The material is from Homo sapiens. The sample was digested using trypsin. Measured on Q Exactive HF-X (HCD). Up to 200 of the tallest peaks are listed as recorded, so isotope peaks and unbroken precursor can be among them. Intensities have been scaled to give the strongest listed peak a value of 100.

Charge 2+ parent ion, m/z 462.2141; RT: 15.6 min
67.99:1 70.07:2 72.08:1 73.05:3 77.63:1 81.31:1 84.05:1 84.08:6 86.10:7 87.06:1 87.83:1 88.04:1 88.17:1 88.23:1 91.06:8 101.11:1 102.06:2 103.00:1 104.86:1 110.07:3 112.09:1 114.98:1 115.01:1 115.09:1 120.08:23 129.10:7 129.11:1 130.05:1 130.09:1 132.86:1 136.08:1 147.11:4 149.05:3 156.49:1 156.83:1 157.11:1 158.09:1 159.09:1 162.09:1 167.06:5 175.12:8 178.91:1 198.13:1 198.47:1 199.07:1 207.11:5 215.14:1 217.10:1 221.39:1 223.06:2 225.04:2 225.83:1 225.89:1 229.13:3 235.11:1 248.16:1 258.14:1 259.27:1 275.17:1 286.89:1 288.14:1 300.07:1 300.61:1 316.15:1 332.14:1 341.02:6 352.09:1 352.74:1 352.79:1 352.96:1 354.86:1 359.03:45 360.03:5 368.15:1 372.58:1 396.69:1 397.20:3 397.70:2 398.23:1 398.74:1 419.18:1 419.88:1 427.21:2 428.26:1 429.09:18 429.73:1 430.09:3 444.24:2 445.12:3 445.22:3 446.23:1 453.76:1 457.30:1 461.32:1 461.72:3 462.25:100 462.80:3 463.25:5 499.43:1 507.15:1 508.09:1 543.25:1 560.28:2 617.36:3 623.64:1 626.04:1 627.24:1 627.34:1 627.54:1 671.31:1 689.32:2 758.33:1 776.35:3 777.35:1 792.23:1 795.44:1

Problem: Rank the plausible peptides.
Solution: FSENGNQK (confident, 99%)

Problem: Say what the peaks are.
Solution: 84.05 = E-H2O immonium; 84.08 = K-NH3 immonium; 87.06 = N immonium; 101.11 = K immonium; 102.06 = E immonium; 120.08 = F immonium; 129.10 = y1-H2O; 130.09 = y1-NH3; 147.11 = y1; 207.11 = a2; 217.10 = b2-H2O; 235.11 = b2; 258.14 = y2-NH3; 275.17 = y2; 446.23 = y4; 543.25 = y5-NH3; 560.28 = y5; 671.31 = y6-H2O; 689.32 = y6; 776.35 = y7; 777.35 = y7 13C

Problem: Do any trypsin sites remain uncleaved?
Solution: None.

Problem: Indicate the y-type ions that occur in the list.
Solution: y1, y2, y4, y5, y6 and y7.

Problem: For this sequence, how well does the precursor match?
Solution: From the calculated m/z, 462.2145, an error of -0.9 ppm follows.

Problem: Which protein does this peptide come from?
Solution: Hyaluronan mediated motility receptor (HMMR, O75330), residues 154 to 161.